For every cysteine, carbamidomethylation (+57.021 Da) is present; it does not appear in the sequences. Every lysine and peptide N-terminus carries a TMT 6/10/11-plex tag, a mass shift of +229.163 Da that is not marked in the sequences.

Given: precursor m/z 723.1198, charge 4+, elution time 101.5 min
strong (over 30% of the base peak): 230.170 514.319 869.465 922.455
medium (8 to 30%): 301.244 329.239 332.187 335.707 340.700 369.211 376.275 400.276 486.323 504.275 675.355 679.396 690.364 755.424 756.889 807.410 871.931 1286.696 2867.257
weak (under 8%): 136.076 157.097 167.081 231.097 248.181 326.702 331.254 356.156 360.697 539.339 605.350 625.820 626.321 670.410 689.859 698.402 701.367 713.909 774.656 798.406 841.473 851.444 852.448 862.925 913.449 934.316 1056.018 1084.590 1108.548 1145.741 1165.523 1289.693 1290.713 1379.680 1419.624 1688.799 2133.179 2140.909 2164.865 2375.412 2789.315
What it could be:
1. VANPSGNLTETYVQDRGDGM(ox)YK (90%)
PTMs: oxidation on M20
Monoisotopic mass: 2888.4380 Da
Precursor mass error: +4.2 ppm
Intensity explained: 47%
Bond coverage: 8 of 21
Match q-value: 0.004
From protein: Filamin-A (FLNA, P21333)
Organism: Homo sapiens
Measured neutral mass: 2888.450 Da
Annotated peaks: b3 514.319, b7 869.465, cleaved tag 230.170, b2 400.276, b6 755.424, y1 376.275, y4-CH4SO 679.396, b1 329.239, a3 486.323, a1 301.244, b5 698.402, Imm-Y 136.076, int. NPSG 356.156, b7-NH3 852.448, a5 670.410, y2 539.339, a7 841.473, y6-CH4SO 851.444

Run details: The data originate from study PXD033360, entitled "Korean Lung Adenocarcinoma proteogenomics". Sample source (organism): Homo sapiens. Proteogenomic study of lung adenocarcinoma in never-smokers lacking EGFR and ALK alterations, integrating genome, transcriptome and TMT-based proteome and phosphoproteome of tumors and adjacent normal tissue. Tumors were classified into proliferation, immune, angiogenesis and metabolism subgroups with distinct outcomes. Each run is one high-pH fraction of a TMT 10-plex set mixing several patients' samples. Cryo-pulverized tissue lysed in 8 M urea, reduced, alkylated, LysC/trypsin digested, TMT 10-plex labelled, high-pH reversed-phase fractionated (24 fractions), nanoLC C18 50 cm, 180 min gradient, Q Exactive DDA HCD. Recorded for this sample: material: lung tissue; clinical group: never-smoker lung adenocarcinoma without EGFR or ALK alteration; extract: tryptic peptides, high-pH reversed-phase fraction, global proteome; fraction: 12. Proteins were proteolysed with trypsin. Fragmentation: HCD; instrument: Q Exactive.